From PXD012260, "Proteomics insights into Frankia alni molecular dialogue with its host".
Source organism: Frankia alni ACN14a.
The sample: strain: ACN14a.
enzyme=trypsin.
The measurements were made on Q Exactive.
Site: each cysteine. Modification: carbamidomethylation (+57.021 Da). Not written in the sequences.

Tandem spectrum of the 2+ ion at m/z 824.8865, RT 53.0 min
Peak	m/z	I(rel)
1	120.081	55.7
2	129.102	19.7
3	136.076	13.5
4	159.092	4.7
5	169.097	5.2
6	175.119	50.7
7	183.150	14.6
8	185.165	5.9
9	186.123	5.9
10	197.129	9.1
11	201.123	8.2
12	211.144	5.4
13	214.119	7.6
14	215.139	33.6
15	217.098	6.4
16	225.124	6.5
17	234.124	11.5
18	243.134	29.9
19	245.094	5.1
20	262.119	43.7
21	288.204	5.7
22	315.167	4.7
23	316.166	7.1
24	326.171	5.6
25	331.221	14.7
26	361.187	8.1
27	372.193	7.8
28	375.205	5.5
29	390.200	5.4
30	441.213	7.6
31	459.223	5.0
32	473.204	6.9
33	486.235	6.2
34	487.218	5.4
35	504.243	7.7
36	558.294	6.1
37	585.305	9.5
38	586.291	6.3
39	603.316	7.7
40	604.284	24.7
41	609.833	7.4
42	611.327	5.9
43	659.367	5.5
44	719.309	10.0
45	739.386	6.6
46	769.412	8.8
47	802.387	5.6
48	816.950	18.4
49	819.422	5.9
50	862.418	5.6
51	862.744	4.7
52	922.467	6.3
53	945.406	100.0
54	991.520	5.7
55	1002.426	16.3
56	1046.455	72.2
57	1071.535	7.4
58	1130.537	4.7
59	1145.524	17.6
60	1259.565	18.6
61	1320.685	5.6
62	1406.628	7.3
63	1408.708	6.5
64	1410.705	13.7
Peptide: ELFNVTPEDQWDR
Conf.: very high
Mods: none
Calculated monoisotopic mass: 1647.7529 Da
Error: +3.4 ppm
Share of listed intensity explained: 68%
Bond coverage: 8 of 12
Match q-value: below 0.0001
Protein match: Luciferase-family oxidoreductase (FRAAL4266, Q0RHW5)
Protein positions: 120-132
Observed mass: 1647.758 Da
Peak annotations: y1 = 175.119, y4 = 604.284, y5 = 719.309, y7 = 945.406, y7^2 = 473.204, y8 = 1046.455, y9 = 1145.524, y10 = 1259.565, y11 = 1406.628, b2 = 243.134, b3 = 390.200, b4 = 504.243, b5 = 603.316, b2-H2O = 225.124, b3-H2O = 372.193, b4-H2O = 486.235, b4-NH3 = 487.218, b5-H2O = 585.305, b5-NH3 = 586.291, a2 = 215.139, int. NV-CO = 186.123, int. VT = 201.123, int. NV = 214.119, int. FN-CO = 234.124, int. FN = 262.119, int. NVT = 315.167, int. FNV = 361.187, int. LFN = 375.205, Imm-F = 120.081, Imm-W = 159.092